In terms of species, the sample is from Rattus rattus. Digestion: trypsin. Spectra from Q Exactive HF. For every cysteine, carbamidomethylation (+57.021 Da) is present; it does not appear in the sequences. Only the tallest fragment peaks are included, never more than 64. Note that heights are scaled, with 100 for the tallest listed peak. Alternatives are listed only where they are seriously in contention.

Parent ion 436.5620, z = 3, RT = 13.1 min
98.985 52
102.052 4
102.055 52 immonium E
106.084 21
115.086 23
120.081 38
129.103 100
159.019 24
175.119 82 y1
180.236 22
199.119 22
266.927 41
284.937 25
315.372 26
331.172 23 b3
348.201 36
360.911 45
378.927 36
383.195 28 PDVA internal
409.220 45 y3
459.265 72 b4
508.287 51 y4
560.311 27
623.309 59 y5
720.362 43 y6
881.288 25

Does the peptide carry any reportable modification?
None.

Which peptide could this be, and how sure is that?
1. RSSKEPDVAYR (confidence 0.99)

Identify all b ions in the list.
b3 and b4.

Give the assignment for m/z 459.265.
It is b4 at m/z 459.265: the first 4 residues (RSSK), charge 1+.